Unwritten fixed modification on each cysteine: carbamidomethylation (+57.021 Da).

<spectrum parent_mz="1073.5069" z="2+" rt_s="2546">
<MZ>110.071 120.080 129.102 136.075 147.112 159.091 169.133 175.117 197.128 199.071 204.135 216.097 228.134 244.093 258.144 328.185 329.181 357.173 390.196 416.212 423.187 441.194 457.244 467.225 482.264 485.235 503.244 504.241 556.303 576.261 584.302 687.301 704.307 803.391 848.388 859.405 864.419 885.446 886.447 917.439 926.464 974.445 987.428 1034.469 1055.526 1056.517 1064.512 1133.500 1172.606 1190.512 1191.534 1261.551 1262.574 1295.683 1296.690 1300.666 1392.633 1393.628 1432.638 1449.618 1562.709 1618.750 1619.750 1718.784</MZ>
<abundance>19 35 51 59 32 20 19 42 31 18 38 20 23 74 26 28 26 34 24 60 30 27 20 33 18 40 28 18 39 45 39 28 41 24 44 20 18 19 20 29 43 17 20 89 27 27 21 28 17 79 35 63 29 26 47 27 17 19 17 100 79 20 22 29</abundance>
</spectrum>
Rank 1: N[Deamidated]GALAGVLGMAGSENVQGEDQK 98%
Chemical formula: C87H144N26O35S
Theoretical neutral mass: 2145.0008 Da
Error: -0.7 ppm
Explained intensity: 51%
Backbone bonds with an ion: 16 of 21
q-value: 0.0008
Order taken from the database: N1-A3, S13-E14, G18-E19, D20-Q21
Identified fragments: {"y1": 147.112, "y3": 390.196, "y5": 576.261, "y6": 704.307, "y7": 803.391, "y8": 917.439, "y10": 1133.500, "y11": 1190.512, "y12": 1261.551, "y13": 1392.633, "y14": 1449.618, "y15": 1562.709, "y17": 1718.784, "b3": 244.093, "b4": 357.173, "b6": 485.235, "b7": 584.302, "b10": 885.446, "y1-H2O": 129.102, "y2-NH3": 258.144, "y6-NH3": 687.301, "b6-H2O": 467.225, "a3": 216.097, "a4": 329.181, "a7": 556.303, "p-H2O²⁺": 1064.512, "internal VQ": 228.134, "b10 isotope": 886.447, "y13 isotope": 1393.628}

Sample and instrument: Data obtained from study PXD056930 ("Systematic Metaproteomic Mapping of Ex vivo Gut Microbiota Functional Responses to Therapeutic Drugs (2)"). Experimental condition: organism: human gut metagenome; material: feces (ex vivo cultured gut microbiota). The protease used was trypsin. The fragmentation method was HCD, and the measurements were made on Orbitrap Exploris 480.